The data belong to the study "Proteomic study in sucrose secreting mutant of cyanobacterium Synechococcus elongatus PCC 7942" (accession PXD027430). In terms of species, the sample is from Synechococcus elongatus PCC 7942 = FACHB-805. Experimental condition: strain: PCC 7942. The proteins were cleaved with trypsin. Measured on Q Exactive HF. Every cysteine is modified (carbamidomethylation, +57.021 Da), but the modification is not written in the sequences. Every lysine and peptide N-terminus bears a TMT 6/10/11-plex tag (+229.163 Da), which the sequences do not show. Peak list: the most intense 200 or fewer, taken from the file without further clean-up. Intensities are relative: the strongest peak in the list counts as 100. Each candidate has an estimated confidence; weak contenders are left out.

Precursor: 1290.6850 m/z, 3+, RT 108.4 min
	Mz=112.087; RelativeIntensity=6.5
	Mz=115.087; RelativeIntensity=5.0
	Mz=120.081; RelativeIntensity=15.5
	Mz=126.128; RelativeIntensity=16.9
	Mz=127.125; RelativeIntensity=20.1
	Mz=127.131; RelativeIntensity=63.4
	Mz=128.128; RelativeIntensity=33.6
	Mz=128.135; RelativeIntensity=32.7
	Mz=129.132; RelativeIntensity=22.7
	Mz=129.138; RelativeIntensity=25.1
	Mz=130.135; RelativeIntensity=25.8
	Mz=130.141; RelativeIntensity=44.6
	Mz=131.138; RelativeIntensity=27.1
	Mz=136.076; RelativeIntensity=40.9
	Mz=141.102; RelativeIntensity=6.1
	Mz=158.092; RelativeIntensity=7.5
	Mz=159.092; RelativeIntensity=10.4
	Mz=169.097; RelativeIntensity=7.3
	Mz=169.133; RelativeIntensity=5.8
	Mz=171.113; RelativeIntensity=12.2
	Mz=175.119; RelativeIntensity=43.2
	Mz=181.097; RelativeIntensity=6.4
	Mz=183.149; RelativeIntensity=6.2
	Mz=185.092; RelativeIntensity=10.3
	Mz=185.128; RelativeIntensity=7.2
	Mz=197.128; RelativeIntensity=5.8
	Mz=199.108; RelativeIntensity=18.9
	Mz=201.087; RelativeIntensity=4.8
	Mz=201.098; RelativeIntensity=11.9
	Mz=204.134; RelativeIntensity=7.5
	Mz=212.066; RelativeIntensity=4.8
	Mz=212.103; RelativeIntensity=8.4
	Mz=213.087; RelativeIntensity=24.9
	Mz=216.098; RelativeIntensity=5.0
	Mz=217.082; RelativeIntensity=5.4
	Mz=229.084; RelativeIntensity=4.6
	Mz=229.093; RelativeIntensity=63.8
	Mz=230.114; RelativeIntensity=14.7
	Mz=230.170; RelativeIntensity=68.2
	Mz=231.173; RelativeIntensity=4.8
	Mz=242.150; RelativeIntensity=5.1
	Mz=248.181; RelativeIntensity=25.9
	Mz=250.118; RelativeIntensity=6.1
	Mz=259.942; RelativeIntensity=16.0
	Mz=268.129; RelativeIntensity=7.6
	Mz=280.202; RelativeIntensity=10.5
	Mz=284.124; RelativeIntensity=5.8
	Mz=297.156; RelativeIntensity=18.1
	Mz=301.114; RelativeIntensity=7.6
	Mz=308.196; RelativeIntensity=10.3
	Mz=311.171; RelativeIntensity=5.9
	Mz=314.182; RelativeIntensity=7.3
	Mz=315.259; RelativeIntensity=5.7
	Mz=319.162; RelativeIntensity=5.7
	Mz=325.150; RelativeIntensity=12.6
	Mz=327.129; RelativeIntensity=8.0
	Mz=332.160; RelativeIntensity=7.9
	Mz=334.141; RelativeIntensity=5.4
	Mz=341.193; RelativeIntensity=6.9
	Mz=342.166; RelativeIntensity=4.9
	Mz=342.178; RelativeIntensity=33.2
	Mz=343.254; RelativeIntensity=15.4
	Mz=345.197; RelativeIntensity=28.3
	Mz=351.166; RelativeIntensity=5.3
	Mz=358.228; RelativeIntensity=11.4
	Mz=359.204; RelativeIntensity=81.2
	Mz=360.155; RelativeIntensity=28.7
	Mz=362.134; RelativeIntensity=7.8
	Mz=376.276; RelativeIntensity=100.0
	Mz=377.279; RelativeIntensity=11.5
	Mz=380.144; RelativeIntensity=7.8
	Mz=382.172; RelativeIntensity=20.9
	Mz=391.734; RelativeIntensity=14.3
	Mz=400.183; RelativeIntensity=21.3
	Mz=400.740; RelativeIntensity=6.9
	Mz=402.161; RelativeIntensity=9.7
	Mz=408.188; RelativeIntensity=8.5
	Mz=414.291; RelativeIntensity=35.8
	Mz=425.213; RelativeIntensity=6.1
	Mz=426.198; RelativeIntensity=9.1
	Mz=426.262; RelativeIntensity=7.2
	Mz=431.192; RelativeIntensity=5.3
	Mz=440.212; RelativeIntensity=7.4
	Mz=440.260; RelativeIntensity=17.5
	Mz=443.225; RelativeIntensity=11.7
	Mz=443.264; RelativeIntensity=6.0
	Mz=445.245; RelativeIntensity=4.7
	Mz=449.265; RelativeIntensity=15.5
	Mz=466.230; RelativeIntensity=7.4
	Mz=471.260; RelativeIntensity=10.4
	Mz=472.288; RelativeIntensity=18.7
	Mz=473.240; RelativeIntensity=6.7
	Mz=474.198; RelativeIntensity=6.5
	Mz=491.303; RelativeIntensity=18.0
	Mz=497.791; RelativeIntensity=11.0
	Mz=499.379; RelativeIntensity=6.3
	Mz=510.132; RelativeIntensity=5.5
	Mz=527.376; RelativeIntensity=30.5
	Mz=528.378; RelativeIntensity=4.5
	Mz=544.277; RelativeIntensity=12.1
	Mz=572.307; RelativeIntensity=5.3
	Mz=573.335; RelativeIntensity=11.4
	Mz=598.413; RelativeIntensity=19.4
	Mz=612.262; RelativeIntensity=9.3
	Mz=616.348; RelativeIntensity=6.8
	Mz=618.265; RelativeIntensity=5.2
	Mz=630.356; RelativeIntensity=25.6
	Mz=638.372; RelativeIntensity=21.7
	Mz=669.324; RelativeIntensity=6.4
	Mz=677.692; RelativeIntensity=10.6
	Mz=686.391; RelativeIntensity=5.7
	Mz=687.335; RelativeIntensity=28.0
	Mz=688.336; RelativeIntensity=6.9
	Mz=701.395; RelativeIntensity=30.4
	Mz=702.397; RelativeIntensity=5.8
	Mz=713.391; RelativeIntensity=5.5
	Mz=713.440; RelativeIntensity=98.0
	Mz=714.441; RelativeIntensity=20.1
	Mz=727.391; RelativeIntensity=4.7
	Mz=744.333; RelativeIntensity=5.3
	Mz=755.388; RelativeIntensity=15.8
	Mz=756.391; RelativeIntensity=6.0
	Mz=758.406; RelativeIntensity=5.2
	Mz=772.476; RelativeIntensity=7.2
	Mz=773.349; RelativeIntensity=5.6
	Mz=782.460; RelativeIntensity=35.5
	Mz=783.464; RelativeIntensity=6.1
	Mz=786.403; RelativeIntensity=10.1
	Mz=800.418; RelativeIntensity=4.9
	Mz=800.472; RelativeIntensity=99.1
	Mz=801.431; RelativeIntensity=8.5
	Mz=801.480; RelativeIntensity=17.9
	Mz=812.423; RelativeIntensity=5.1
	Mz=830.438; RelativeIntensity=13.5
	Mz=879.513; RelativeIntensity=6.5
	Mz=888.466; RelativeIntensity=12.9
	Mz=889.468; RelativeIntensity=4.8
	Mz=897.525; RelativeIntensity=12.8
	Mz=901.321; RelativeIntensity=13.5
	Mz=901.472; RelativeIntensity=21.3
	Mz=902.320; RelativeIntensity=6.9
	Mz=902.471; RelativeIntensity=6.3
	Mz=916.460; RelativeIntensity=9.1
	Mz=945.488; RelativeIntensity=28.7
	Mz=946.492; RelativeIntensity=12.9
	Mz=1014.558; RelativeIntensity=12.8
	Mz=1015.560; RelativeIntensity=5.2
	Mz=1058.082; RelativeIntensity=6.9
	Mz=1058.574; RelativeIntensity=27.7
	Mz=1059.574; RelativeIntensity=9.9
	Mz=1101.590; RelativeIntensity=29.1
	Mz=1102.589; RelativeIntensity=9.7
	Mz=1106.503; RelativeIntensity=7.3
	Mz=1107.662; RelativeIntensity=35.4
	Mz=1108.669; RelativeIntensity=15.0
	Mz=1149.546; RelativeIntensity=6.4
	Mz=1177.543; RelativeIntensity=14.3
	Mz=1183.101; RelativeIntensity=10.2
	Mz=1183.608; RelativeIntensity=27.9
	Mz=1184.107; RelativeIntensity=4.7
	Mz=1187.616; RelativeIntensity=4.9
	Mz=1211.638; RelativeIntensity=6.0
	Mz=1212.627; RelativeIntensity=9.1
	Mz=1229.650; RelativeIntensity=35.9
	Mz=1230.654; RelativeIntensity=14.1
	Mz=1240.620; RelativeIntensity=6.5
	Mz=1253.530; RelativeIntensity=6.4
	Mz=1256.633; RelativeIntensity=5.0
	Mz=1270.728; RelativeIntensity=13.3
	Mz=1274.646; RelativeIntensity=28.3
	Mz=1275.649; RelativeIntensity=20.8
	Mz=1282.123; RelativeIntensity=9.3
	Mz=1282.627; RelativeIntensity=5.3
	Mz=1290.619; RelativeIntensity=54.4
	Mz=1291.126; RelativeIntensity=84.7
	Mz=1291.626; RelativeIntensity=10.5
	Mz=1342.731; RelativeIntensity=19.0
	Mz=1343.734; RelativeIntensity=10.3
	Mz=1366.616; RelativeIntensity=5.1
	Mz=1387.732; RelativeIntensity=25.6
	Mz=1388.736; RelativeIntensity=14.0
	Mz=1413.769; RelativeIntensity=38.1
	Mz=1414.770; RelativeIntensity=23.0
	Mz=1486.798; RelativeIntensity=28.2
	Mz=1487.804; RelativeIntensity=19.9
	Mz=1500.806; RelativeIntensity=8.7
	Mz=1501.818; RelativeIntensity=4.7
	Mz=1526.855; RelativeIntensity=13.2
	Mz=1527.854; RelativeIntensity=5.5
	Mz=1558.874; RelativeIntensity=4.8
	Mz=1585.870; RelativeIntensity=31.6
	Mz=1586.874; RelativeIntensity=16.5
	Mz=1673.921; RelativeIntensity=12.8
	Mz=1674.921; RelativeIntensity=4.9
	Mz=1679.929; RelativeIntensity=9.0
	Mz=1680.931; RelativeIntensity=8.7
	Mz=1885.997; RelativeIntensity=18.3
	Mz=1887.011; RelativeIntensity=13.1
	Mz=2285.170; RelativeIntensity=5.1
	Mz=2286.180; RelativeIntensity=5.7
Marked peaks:
175.12 → y1 +R
359.20 → y3 +PS
472.29 → y4 +L
573.34 → y5 +T
630.36 → y6 +G
701.40 → y7 +A
830.44 → y8 +E
901.47 → y9 +A
1014.56 → y10 +L
1101.59 → y11 +S
1229.65 → y12 +Q
1342.73 → y13 +I
1413.77 → y14 +A
1526.86 → y15 +I
1673.92 → y16 +F
1886.00 → y18 +PD
2285.17 → y22
343.25 → b1 +L
414.29 → b2 +A
527.38 → b3 +I
598.41 → b4 +A
713.44 → b5 +D
800.47 → b6 +S
897.53 → b7 +P
1107.66 → b9 +PI
1270.73 → b10 +Y
1486.80 → b12 +TD
1585.87 → b13 +V
158.09 → y1-NH3
341.19 → y3-H2O
342.18 → y3-NH3
812.42 → y8-H2O
1211.64 → y12-H2O
1212.63 → y12-NH3
782.46 → b6-H2O
879.51 → b7-H2O
315.26 → a1
499.38 → a3
772.48 → a6
169.13 → int(VP-CO)
171.11 → int(PT-CO)
181.10 → int(PT-H2O)
185.09 → int(SP)
185.13 → int(AI)
197.13 → int(VP)
199.11 → int(PT)
201.09 → int(AE)
212.10 → int(NP)
213.09 → int(PD)
216.10 → int(QS)
217.08 → int(TD)
230.11 → int(AGT)
242.15 → int(IQ)
308.20 → int(PPI)
327.13 → int(NPD)
360.16 → int(PDF)
362.13 → int(YTD-H2O)
380.14 → int(YTD)
400.18 → int(PTSN)
471.26 → int(PPIY)
473.24 → int(PDFI)
474.20 → int(NPDF)
544.28 → int(PDFIA)
572.31 → int(PPIYT)
612.26 → int(PTSNPD)
687.34 → int(PPIYTD)
112.09 → immonium R-NH3
120.08 → immonium F
136.08 → immonium Y
230.17 → intact tag
126.13 → reporter
127.13 → reporter
127.13 → reporter
128.13 → reporter
128.14 → reporter
129.13 → reporter
129.14 → reporter
130.14 → reporter
130.14 → reporter
131.14 → reporter
231.17 → intact tag+i
528.38 → b3+i
688.34 → int(PPIYTD)+i
702.40 → y7+i
714.44 → b5+i
783.46 → b6-H2O+i
801.48 → b6+i
902.47 → y9+i
1015.56 → y10+i
1102.59 → y11+i
1108.67 → b9+i
1230.65 → y12+i
1343.73 → y13+i
1414.77 → y14+i
1487.80 → b12+i
1527.85 → y15+i
1586.87 → b13+i
1674.92 → y16+i
1887.01 → y18+i
2286.18 → y22+i
Candidate: LAIADSPPIYTDVPTSNPDFIAIQSLAEAGTLPSR
Reliability: near certain
Chemical formula: C171[13C]4H278N41[15N]O56
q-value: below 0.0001
Source protein: SLH domain-containing protein (Synpcc7942_1417, Q31NC2)
Species: Synechococcus elongatus
Neutral mass: 3869.033 Da
Residues whose order the peaks leave open: P8-I9, T11-D12, P14-N17, P18-D19, P33-S34